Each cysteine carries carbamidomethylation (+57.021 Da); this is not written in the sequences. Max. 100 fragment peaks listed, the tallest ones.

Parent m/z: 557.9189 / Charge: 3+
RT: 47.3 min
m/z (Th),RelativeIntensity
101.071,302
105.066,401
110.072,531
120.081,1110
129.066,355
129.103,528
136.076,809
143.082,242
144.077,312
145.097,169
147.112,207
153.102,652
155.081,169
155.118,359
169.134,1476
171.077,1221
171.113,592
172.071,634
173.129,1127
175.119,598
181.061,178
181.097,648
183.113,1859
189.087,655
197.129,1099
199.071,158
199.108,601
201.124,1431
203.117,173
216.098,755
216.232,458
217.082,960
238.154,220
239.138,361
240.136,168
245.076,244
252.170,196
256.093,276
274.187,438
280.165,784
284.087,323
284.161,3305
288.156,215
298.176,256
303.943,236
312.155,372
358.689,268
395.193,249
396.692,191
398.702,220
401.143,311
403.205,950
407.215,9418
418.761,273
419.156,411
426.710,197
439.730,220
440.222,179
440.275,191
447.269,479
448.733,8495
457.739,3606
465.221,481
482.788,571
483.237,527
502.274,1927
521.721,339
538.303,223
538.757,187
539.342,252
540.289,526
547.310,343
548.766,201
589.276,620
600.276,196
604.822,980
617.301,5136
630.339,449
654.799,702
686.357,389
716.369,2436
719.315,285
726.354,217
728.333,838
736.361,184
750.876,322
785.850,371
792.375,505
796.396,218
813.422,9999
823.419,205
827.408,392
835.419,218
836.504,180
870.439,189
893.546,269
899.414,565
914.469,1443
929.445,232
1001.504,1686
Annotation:
175.119	y1 +R
274.187	y2 +V
540.289	y4 +HE
792.375	y6 +HD
396.692	y6++
465.221	y7++ +H
538.757	y8++ +F
589.276	y9++ +T
654.799	y10++ +M
728.333	y11++ +F
785.850	y12++ +D
217.082	b2 +TD
199.071	b2-H2O
189.087	a2
110.072	immonium H
120.081	immonium F
Best hit: TDFMTFHHDHEVR
Reliability: probable, 90%
Modified residues: none
Calculated mass: 1670.7260 Da
Precursor mass error: +5.3 ppm
Cleavages seen: 10 of 12
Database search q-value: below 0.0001
From protein: SUN domain-containing protein 1 (Sun1, Q9D666)
Neutral mass: 1670.735 Da
Order not fixed by the main ion series: H8-D9, H10-E11
Probably co-isolated: ISTPVDVNNR/2 at m/z 557.80, with b2 201.124, y3 403.205, y4 502.274, y5 617.301, y6 716.369, y7 813.422, y8 914.469, y9 1001.504

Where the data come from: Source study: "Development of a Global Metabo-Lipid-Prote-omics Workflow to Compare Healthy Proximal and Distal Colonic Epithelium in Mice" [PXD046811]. organism=Mus musculus. Recorded for this sample: genotype: wild type; health: healthy. Protease for the digest: trypsin. Tandem mass spectra were obtained on Q Exactive HF-X by means of HCD fragmentation.